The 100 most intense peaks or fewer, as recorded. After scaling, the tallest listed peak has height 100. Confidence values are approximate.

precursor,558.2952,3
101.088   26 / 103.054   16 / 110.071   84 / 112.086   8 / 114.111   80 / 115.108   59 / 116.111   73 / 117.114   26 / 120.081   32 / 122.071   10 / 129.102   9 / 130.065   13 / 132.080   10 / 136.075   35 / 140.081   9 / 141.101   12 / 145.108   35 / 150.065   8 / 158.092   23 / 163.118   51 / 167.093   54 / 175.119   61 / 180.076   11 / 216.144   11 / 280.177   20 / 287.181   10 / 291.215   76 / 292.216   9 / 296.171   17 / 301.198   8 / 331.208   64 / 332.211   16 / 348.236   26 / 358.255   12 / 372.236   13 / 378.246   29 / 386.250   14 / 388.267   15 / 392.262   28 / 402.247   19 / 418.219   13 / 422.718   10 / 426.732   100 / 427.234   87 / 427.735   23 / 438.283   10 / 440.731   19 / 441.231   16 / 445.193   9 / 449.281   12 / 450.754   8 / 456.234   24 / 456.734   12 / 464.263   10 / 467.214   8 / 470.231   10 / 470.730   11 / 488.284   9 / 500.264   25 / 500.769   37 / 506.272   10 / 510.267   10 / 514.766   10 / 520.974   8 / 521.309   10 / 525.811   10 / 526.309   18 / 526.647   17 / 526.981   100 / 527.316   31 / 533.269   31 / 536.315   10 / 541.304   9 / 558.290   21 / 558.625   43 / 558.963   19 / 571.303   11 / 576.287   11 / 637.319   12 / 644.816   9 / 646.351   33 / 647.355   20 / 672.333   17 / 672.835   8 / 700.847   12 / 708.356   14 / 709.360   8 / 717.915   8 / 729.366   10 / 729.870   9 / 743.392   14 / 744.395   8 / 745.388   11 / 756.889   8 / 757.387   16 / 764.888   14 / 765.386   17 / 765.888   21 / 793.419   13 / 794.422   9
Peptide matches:
- (+144.10)-AAVYH(+57.02)HFISDGVR (more likely than not, 70%)
Measured neutral mass: 1671.864 Da
Marked peaks: immonium H 110.071; immonium R-NH3 112.086; reporter ion 114.111; reporter ion 115.108; reporter ion 116.111; reporter ion 117.114; immonium F 120.081; immonium Y 136.075; cleaved tag 145.108; y1-NH3 158.092; y1 175.119; b1 216.144; b2 287.181; y3 331.208; y3+i 332.211; a3 358.255; b3 386.250; b6²⁺ 440.731; b6²⁺+i 441.231; y5 533.269; prec³⁺ 558.290; prec³⁺+i 558.625; prec³⁺+2i 558.963; y6 646.351; y6+i 647.355; y12²⁺ 729.366; y12²⁺+i 729.870; b5 743.392; b5+i 744.395; y7 793.419; y7+i 794.422

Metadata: The sample was sourced from Homo sapiens. Sample conditions: material: brain vessel tissue; groups in itraq mix: control and three intracranial aneurysm subgroups (pooled). Peptides were produced with trypsin as the protease. The mass spectrometer used was LTQ Orbitrap, with HCD as the fragmentation method.